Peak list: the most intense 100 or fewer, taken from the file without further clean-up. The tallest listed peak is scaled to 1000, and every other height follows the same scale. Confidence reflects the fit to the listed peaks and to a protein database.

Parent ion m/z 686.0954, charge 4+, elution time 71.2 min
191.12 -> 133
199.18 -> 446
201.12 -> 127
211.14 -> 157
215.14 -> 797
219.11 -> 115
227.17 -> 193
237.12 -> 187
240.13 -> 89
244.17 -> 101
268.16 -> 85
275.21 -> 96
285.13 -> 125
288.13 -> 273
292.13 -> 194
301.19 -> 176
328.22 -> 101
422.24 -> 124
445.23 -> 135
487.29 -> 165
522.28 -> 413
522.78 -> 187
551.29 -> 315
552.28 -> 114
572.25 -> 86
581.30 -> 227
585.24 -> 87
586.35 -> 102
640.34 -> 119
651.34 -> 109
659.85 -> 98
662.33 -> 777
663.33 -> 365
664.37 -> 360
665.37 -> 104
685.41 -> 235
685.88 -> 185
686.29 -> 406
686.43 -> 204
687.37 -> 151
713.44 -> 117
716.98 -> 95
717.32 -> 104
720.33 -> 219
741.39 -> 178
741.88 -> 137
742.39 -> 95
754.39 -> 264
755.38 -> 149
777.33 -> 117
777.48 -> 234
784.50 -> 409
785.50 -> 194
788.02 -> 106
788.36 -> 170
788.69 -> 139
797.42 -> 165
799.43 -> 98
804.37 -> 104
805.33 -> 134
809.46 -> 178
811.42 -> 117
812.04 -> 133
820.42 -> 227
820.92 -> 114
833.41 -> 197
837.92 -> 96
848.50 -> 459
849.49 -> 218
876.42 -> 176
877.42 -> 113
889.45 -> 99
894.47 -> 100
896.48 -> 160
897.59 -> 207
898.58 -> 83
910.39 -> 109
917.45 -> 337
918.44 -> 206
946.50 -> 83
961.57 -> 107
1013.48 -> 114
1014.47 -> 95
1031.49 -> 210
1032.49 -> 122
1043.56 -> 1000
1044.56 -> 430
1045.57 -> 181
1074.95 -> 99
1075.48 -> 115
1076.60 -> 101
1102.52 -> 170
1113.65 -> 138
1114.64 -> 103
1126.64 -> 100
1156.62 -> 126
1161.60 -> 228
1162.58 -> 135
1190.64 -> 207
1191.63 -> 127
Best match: IIFHENYNAGTYQNDIALIEM(ox)KK, probability 0.99
Chemical formula: C123H189N31O38S | Monoisotopic mass: 2740.3531 Da | Share of listed intensity explained: 32% | Protein match: Complement factor I (CFI, P05156) | Location: 415-437 | Taxon: Homo sapiens
Ion assignments:
y2	275.21
y3	422.24
y4	551.29
y5	664.37
y7	848.50
y8	961.57
y9	1076.60
y10	1190.64
y11²⁺	659.85
y12²⁺	741.39
y14²⁺	820.42
b2	227.17
b5	640.34
b6	754.39
b7	917.45
b8	1031.49
b9	1102.52
y4-CH4SO	487.29
y7-CH4SO	784.50
y11-NH3²⁺	651.34
y14-H2O²⁺	811.42
b8-H2O	1013.48
b8-NH3	1014.47
a2	199.18
a7	889.45
y5 13C	665.37
y12²⁺ 13C	741.88
y12²⁺ 13C2	742.39
y7-CH4SO 13C	785.50
y14²⁺ 13C	820.92
y7 13C	849.49
b8 13C	1032.49

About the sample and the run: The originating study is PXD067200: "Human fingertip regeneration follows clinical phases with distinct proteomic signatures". Organism: Homo sapiens. Sample details: material: wound fluid; clinical group: fingertip amputation wound; treatment: silicone finger cap. Protein digestion was performed with trypsin. Data were collected on Q Exactive HF.